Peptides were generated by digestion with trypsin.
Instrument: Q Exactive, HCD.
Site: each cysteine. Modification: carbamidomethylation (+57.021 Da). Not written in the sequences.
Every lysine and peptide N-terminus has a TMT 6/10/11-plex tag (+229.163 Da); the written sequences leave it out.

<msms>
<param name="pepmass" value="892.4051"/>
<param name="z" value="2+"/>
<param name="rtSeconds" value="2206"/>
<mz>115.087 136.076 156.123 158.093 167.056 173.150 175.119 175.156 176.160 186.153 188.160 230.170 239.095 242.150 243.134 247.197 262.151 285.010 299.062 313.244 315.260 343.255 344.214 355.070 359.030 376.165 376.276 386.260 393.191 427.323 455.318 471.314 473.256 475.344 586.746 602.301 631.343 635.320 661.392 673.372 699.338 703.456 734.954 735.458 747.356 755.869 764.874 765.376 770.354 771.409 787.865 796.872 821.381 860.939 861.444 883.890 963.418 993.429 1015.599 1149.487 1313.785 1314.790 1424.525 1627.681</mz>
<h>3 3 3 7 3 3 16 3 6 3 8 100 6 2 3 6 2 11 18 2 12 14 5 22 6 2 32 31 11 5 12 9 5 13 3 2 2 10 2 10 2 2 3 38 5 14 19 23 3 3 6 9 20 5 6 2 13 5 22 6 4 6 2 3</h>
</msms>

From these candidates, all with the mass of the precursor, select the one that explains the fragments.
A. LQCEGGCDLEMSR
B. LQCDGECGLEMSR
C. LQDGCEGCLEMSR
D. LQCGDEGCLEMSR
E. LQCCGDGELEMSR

Pick E, LQCCGDGELEMSR.

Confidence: very high
Matched peaks:
whole tag: 230.170
y7: 821.381
y1: 175.119
b1: 343.255
b6: 963.418
a1: 315.260
y3: 393.191
y5: 635.320
b2: 471.314
y1-NH3: 158.093
b8: 1149.487
y9: 993.429
parent-NH3^2: 883.890
y12-NH3: 1424.525
y3-NH3: 376.165
b3: 631.343
y2: 262.151